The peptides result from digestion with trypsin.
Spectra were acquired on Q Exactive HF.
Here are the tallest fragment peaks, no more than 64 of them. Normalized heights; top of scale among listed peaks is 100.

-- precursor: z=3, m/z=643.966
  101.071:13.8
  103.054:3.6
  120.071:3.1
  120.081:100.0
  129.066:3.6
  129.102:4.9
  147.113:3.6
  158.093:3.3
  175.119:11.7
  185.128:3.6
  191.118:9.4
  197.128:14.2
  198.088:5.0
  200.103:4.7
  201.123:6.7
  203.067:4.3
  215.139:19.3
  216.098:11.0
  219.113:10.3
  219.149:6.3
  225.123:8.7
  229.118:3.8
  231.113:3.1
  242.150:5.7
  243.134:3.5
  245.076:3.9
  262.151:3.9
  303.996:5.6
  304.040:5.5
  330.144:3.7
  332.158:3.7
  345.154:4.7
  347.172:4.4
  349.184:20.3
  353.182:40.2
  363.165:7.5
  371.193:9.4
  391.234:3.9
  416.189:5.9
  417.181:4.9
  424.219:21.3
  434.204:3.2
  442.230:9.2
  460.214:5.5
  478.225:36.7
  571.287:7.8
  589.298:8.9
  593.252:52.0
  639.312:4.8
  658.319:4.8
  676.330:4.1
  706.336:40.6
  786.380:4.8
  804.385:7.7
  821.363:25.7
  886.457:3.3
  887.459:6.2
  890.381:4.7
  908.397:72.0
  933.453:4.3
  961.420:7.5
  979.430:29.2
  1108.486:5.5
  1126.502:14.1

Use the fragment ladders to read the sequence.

At charge 3+, a precursor m/z of 643.966 gives a neutral mass of 1928.876 Da.

y ladder (C-terminus first), start = water + proton (19.018):
y1 175.119: +156.101 = R
y2 262.151: +87.032 = S
y3 349.184: +87.033 = S
y4 478.225: +129.041 = E
y5 593.252: +115.027 = D
y6 706.336: +113.084 = L/I
y7 821.363: +115.027 = D
y8 908.397: +87.034 = S
y9 979.430: +71.033 = A
y10 1126.502: +147.072 = F
Delta (MH+ - last y): 803.38 = a stretch of undetermined residues

b series, N-terminal end first, starting from the mass of a proton (1.007):
b2 243.134: +242.127 = a gap that may be E + L/I, or K + N (this step gives no order)
b3 371.193: +128.059 = Q
b4 442.230: +71.037 = A
b5 589.298: +147.068 = F
b6 676.330: +87.032 = S
b7 804.385: +128.055 = Q

Together the steps give (242.127 Da)QAFSQFASDLDESSR, with each open stretch written as its mass. L is written for L/I.

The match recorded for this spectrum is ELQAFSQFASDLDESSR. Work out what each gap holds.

- EL: calculated 242.127, observed 242.127
The peptide's calculated mass is 1928.875 Da.

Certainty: almost certain, 99%
Peak identities:
m/z 175.119: y1
m/z 262.151: y2
m/z 349.184: y3
m/z 478.225: y4
m/z 593.252: y5
m/z 706.336: y6
m/z 821.363: y7
m/z 908.397: y8
m/z 979.430: y9
m/z 1126.502: y10
m/z 243.134: b2
m/z 371.193: b3
m/z 442.230: b4
m/z 589.298: b5
m/z 676.330: b6
m/z 804.385: b7
m/z 158.093: y1-NH3
m/z 332.158: y3-NH3
m/z 460.214: y4-H2O
m/z 345.154: y6-NH3++
m/z 890.381: y8-H2O
m/z 961.420: y9-H2O
m/z 1108.486: y10-H2O
m/z 225.123: b2-H2O
m/z 353.182: b3-H2O
m/z 424.219: b4-H2O
m/z 571.287: b5-H2O
m/z 658.319: b6-H2O
m/z 786.380: b7-H2O
m/z 933.453: b8-H2O
m/z 215.139: a2
m/z 191.118: int. AF-CO
m/z 198.088: int. SQ-H2O
m/z 200.103: int. QA
m/z 201.123: int. DL-CO
m/z 203.067: int. SD
m/z 216.098: int. SQ
m/z 219.113: int. AF
m/z 229.118: int. DL
m/z 242.150: int. LQ
m/z 245.076: int. DE
m/z 347.172: int. QAF
m/z 363.165: int. FSQ
m/z 434.204: int. QAFS
m/z 101.071: Q immonium
m/z 120.081: F immonium